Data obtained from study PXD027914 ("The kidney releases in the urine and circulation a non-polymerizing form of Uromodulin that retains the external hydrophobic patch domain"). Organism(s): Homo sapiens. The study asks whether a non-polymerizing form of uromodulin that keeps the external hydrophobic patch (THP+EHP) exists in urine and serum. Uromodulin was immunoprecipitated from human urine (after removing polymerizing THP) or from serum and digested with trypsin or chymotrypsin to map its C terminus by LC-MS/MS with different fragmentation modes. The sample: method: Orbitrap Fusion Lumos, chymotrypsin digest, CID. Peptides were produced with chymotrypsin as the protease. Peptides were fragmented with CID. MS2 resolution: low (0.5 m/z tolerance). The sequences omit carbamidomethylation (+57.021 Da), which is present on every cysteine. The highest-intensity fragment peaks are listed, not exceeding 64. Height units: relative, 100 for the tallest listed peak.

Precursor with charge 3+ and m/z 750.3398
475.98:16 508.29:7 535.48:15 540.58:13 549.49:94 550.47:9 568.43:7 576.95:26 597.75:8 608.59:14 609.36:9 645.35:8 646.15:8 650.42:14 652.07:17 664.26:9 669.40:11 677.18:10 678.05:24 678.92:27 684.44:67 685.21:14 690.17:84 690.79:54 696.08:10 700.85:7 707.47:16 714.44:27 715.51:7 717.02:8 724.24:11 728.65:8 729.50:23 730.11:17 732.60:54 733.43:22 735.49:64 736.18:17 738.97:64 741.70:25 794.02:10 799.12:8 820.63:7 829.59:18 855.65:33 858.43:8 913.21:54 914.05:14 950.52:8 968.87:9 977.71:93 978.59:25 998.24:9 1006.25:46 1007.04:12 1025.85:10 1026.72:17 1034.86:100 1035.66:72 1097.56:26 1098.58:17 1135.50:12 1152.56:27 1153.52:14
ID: THNRTPENFPCKNLDENY
Certainty: confident
Modified residues: only the fixed ones
Precursor mass error: +0.4 ppm
Backbone bonds with an ion: 13 of 17
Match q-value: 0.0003
Species: Homo sapiens
Termini: one end was not made by the enzyme
Matched peaks: b8^2 = 475.98 | b9^2 = 549.49 | y9^2 = 576.95 | b10^2 = 597.75 | y10^2 = 650.42 | b11^2 = 678.05 | b17^3 = 690.17 | y11^2 or b6 = 707.47 | y17^3 = 717.02 | b12^2 = 741.70 | b13^2 = 799.12 | y13^2 = 820.63 | b14^2 = 855.65 | b15^2 = 913.21 | b8 = 950.52 | b16^2 = 977.71 | y16^2 = 1006.25 | b17^2 = 1034.86 | b9 = 1097.56 | b9 13C = 1098.58 | y9 = 1152.56 | y9 13C = 1153.52